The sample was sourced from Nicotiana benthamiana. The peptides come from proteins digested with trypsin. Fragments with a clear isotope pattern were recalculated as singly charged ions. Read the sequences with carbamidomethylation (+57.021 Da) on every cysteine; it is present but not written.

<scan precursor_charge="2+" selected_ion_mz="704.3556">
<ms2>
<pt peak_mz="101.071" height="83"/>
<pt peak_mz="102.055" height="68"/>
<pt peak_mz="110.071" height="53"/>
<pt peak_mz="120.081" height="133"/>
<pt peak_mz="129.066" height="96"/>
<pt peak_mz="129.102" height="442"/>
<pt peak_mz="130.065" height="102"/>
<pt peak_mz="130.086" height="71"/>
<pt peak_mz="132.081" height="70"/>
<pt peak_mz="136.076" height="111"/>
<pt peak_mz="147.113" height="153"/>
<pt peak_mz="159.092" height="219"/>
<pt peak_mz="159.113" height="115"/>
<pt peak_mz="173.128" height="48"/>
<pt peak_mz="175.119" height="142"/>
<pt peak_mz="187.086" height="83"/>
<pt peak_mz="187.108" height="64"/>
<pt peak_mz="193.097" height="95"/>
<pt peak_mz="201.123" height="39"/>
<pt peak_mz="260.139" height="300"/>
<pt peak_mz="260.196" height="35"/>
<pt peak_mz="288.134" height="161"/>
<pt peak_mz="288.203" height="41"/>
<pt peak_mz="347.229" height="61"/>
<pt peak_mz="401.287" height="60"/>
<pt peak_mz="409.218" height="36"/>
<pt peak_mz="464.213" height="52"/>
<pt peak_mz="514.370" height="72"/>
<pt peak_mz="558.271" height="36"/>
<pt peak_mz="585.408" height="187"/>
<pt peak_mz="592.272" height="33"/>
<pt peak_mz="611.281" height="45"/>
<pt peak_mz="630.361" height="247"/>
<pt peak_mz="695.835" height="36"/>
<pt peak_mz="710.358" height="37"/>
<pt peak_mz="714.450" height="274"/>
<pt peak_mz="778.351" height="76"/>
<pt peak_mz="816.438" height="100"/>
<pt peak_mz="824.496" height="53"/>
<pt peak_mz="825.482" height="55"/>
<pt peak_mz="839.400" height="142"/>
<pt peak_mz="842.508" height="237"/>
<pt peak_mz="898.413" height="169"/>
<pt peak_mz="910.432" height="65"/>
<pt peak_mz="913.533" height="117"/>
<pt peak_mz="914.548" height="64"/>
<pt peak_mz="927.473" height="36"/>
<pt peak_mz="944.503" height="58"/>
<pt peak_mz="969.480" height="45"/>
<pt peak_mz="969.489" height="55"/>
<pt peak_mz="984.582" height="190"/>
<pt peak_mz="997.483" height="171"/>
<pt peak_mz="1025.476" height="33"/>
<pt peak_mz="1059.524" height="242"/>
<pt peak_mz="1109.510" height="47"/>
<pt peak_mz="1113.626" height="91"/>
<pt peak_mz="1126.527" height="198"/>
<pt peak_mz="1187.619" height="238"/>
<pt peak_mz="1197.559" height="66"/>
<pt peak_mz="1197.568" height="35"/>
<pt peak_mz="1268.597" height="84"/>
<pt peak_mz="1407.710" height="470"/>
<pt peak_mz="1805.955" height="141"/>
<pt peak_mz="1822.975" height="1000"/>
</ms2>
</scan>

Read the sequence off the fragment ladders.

The neutral mass of the precursor (m/z 704.3556, 2+) is 1406.697 Da.

y ions, from the C-terminus, starting at water plus a proton (19.018):
y1 147.113: +128.095 = K
y2 260.196: +113.083 = L/I
y3 347.229: +87.033 = S
y5 630.361: +283.132 = a gap that may be P + W (this step gives no order)
y6 816.438: +186.077 = W
y7 944.503: +128.065 = Q
y8 1059.524: +115.021 = D
y9 1187.619: +128.095 = K
Going from the last y ion to the whole peptide (MH+): 220.08 = a gap that may be G + Y (this step gives no order)

The b ladder begins at 1.007 (a proton) and is read from the N-terminus:
b? 464.213: +463.206 = residues not identified by this step
b? 592.272: +128.059 = Q
b? 778.351: +186.079 = W

Sequence with mass gaps: [220.08]KDQW[283.132]SLK. Any L could be I.

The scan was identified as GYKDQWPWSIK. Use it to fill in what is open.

- GY: calculated 220.085, observed 220.08
- PW: calculated 283.132, observed 283.132
The peptide's calculated mass is 1406.698 Da.

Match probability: 99%
Assignments: 1407.710 (parent), 129.102 (y1-H2O), 630.361 (y5), 1059.524 (y8), 1187.619 (y9), 159.092 (imm W), 147.113 (y1), 136.076 (imm Y), 816.438 (y6), 193.097 (a2), 101.071 (imm Q), 778.351 (b6), 130.086 (y1-NH3), 347.229 (y3), 944.503 (y7), 464.213 (b4), 927.473 (y7-NH3), 260.196 (y2), 592.272 (b5)